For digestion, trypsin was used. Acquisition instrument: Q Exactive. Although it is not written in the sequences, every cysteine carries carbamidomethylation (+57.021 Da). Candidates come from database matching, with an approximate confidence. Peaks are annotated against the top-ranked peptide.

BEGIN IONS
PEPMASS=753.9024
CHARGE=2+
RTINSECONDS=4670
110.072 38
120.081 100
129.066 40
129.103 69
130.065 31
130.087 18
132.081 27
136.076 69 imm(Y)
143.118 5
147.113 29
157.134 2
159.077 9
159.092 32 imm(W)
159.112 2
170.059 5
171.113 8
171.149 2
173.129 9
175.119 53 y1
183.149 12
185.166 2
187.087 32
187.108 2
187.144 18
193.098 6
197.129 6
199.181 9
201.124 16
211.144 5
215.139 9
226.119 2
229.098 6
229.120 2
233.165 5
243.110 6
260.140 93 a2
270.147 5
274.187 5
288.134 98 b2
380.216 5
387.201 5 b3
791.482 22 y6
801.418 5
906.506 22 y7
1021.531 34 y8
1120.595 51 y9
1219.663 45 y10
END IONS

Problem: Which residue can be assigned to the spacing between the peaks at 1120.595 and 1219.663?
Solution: The peaks are 99.068 apart, matching valine (V) with residue mass 99.068.

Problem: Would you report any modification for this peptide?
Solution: None to report.

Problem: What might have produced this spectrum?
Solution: TWVVDDNYLLLR
Posterior probability: 99%